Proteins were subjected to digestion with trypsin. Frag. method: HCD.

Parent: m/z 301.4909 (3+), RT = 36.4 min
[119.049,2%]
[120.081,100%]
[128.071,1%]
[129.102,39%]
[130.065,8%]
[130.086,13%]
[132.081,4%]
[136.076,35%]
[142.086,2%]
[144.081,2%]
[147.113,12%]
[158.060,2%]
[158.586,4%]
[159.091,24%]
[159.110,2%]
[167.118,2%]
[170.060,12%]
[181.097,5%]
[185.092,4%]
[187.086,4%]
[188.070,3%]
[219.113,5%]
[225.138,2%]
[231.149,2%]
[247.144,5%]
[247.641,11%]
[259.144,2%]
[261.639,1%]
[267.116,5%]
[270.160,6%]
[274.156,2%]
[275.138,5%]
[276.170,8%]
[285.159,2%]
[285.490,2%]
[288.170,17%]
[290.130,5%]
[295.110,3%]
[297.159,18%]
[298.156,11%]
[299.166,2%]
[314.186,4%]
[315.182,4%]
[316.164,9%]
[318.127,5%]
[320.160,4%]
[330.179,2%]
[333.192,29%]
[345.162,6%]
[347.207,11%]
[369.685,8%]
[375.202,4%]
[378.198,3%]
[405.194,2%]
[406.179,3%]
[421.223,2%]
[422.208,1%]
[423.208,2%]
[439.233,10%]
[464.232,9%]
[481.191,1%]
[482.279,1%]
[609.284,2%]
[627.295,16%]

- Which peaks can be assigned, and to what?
  147.113: y1 +K, 333.192: y2 +W, 464.232: y3 +M, 627.295: y4 +Y, 378.198: y5²⁺ +K, 276.170: b2 +FK, 439.233: b3 +Y, 129.102: y1-H2O, 130.086: y1-NH3, 315.182: y2-H2O, 316.164: y2-NH3, 158.586: y2-NH3²⁺, 609.284: y4-H2O, 369.685: y5-NH3²⁺, 259.144: b2-NH3, 421.223: b3-H2O, 422.208: b3-NH3, 267.116: int(YM-CO), 290.130: int(MW-CO), 295.110: int(YM), 318.127: int(MW), 423.208: int(KYM), 481.191: int(YMW), 120.081: imm F, 136.076: imm Y, 159.091: imm W

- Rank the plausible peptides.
  FKYMWK
Certainty: confident